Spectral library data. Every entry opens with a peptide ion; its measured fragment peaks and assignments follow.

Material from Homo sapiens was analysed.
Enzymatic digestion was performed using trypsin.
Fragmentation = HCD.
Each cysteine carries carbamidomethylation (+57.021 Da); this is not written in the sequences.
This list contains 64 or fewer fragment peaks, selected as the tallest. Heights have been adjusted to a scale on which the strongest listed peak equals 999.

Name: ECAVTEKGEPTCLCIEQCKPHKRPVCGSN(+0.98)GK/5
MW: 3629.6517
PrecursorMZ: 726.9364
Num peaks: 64
252.098 225
262.085 173 a2
270.109 135
272.070 645 b2-H2O
274.122 232 internal CL
290.080 357 b2
319.161 127 y3
343.107 999 b3-H2O
359.138 111 internal PTC
361.117 241 b3
414.180 166 internal PVCG
442.175 176 b4-H2O
543.218 126 b5-H2O
545.258 328
622.634 130
628.305 174 y16³⁺
644.324 111
657.564 118
657.815 180
658.063 165
666.000 213 y17³⁺
669.341 503 y12²⁺
713.674 104
715.362 180
719.344 455 y18³⁺
733.388 115 y13²⁺
736.104 114
736.352 163
736.604 145
757.036 210 y19³⁺
789.376 106
789.621 141
793.631 155
793.877 324
794.125 285
810.381 242 y20³⁺
813.401 262 y14²⁺
818.642 170
818.891 169
819.368 173 y8
836.403 204
836.650 182
840.391 165
844.065 112 y21³⁺
857.382 108 b8-H2O
868.919 217 y15-NH3²⁺
876.413 520 y22³⁺
896.935 123
913.438 126
932.947 182 y16-H2O²⁺
933.444 237 y16-NH3²⁺
941.953 509 y16²⁺
975.465 135 y9
976.949 189
981.469 181
986.423 507 b9-H2O
990.471 103
998.493 366 y17²⁺
1004.438 144 b9
1070.002 139 y18-NH3²⁺
1078.512 454 y18²⁺
1134.543 130
1135.553 255
1337.675 205 y12
Conf.: 99%

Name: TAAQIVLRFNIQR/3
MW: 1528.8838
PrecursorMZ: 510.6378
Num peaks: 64
111.045 38
120.081 87 immonium F
129.055 54
129.102 19
140.071 20
145.098 478 a2
147.065 19
147.113 22
168.066 22
173.093 324 b2
175.119 99 y1
183.077 34
185.093 20
185.165 16 internal IV-CO
200.103 106 internal AQ
203.103 151
213.161 16 internal IV
217.097 17
226.119 32 b3-H2O
231.098 95
244.130 53 b3
260.197 34
261.157 21
262.120 33 internal FN
271.140 16 internal AAQ
286.153 16 y2-NH3
311.258 30
313.188 27 internal AQI
359.265 17
366.936 15
372.189 25 b4
387.271 24
417.240 26 y6²⁺
423.592 31
433.155 27
449.946 16
450.940 46
473.783 62 y7²⁺
500.356 36
523.318 262 y8²⁺
530.305 17 y4
532.223 26
545.348 37
578.354 30
579.860 424 y9²⁺
628.422 16
634.894 89
635.385 158
643.890 381 y10²⁺
660.371 44
661.889 20
670.896 49 y11-NH3²⁺
677.373 34 y5
679.408 999 y11²⁺
691.915 41
699.452 16
714.926 197 y12²⁺
791.414 206
816.449 26 y6-NH3
920.456 32
929.533 37 y7-NH3
1028.604 34 y8-NH3
1183.697 17
1184.699 18
Conf.: 99%